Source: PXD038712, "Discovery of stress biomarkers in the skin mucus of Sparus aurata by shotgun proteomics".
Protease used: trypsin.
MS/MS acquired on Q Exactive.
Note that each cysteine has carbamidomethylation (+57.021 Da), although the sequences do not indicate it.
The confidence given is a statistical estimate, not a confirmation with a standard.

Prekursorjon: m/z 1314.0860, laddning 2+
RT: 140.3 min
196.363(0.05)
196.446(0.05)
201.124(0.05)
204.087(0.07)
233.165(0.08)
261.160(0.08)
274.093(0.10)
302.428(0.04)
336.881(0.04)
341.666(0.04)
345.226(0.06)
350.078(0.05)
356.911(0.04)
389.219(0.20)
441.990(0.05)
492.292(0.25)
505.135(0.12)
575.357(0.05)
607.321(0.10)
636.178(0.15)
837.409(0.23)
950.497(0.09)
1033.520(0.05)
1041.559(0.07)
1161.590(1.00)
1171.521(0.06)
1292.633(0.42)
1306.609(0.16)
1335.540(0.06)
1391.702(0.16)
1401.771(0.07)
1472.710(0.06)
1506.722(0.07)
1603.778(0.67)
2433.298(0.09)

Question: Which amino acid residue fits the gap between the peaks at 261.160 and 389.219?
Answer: A difference of 128.059 is observed; it matches glutamine (Q), residue mass 128.059.

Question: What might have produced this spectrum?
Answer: FLQMCNDDPDVMPNITEDFAVR - 99%

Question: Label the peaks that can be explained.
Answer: 1161.590 (y10), 1603.778 (y14), 1292.633 (y11), 492.292 (y4), 837.409 (y7), 389.219 (b3), 1391.702 (y12), 505.135 (int. CNDD), 607.321 (y5), 950.497 (y8), 233.165 (a2), 261.160 (b2), 1506.722 (y13), 1335.540 (b11), 345.226 (y3)

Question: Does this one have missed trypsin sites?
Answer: No, none.

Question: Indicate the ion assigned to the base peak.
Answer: What appears at m/z 1161.590 is y10, namely the last 10 residues (PNITEDFAVR), charge 1+.

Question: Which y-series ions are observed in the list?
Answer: y3, y4, y5, y7, y8, y10, y11, y12, y13 and y14.